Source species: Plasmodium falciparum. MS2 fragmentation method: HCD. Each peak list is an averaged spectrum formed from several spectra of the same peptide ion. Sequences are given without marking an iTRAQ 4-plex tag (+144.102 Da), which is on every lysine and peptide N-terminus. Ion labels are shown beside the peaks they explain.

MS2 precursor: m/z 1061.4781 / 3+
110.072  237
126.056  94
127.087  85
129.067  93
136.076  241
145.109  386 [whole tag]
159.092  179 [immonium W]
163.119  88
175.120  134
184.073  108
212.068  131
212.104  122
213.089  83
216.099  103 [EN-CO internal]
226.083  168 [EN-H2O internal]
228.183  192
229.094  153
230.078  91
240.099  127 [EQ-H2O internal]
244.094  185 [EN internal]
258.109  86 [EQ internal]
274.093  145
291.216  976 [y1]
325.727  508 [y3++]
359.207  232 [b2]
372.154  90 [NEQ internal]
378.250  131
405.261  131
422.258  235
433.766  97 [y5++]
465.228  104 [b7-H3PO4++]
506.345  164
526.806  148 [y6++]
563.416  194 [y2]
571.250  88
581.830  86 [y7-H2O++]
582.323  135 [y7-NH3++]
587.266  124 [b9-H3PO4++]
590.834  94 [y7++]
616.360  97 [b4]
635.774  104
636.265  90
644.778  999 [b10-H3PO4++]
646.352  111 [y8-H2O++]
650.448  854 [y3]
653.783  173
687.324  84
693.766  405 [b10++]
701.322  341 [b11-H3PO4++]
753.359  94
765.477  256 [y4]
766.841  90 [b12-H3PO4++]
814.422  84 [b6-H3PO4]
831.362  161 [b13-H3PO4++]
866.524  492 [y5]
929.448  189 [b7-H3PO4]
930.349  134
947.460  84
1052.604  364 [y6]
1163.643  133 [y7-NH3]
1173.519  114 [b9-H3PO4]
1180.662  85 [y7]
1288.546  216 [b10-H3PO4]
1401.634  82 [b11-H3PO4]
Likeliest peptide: VDTRES[+79.9663]DEDDLMENEQWTDSKK
Conf.: fairly confident, 90%
Also possible: VDT[+79.9663]RESDEDDLMENEQWTDSKK [doubtful, 5%]
Modified residues: phosphorylation on S6; Calculated mass: 3181.4124 Da; Cleavages seen: 10 of 21